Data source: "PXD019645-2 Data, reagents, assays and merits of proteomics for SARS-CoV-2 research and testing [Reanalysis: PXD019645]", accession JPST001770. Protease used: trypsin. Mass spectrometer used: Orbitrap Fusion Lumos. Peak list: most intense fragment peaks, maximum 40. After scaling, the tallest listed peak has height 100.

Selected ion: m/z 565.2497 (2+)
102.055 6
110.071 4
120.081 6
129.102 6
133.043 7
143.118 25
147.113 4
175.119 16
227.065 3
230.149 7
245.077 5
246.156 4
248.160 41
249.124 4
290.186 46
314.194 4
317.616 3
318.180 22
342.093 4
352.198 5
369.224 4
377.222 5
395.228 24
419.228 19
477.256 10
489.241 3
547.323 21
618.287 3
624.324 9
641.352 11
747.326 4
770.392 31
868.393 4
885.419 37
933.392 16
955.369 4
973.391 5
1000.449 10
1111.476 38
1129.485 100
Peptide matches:
* EDDEFYRR - high, 99%
Modified residues: none; Chemical formula: C48H68N14O18; Calculated mass: 1128.4836 Da; Cleavages seen: 5 of 7; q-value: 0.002; Neutral mass: 1128.485 Da; Residues whose order the peaks leave open: F5-R7
Labelled peaks: a1 102.055 | Imm-F 120.081 | y1 175.119 | b2-H2O 227.065 | b2 245.077 | y2-NH3 314.194 | b3-H2O 342.093 | y3-NH3 477.256 | y4-NH3 624.324 | y4 641.352 | y5 770.392 | y6-NH3 868.393 | y6 885.419 | b7 955.369 | y7 1000.449 | precursor 1129.485